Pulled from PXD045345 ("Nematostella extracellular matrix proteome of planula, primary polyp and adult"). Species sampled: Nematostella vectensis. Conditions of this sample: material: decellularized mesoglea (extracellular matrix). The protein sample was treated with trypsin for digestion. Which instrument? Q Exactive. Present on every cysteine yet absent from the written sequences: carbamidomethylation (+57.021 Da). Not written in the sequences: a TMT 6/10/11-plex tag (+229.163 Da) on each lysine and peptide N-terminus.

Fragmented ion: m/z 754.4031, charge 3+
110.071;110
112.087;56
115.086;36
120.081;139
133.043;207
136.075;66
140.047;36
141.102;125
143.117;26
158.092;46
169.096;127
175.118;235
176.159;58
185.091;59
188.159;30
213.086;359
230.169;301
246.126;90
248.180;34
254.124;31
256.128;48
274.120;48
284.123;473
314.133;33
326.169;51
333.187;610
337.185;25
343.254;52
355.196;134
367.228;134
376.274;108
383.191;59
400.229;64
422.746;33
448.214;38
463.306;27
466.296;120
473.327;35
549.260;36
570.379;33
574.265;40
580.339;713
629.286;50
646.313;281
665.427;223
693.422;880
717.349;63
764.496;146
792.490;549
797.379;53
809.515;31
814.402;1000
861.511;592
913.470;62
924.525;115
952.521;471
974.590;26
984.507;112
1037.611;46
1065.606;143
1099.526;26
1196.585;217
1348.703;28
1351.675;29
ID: HVNLVCLPDAVPAPTDGTR (prob. 99%)
Calculated monoisotopic mass: 2260.1837 Da; Mass error: +1.7 ppm; Explained intensity: 83%; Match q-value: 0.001; Source protein: Uncharacterized protein (NEMVEDRAFT_v1g170524, A7SGX2); Position in protein: 170-188; Measured neutral mass: 2260.187 Da; Order taken from the database: G17-T18
Peak labels:
ion	m/z
immonium H	110.07
immonium R-NH3	112.09
immonium C(cam)	133.04
int PA-CO	141.10
y1-NH3	158.09
int PA	169.10
y1	175.12
int PD-CO	185.09
int PD	213.09
cleaved tag	230.17
int CL-CO	246.13
int CL	274.12
int PDA	284.12
int PTD	314.13
int LPD	326.17
y3	333.19
b1	367.23
int PDAV	383.19
y4	448.21
b2	466.30
y5	549.26
b3	580.34
y6-NH3	629.29
y6	646.31
a4	665.43
b4	693.42
y7	717.35
a5	764.50
b5	792.49
y8-NH3	797.38
y8	814.40
y9	913.47
a6	924.53
b6	952.52
y10	984.51
a7	1037.61
b7	1065.61
y11	1099.53
y12	1196.59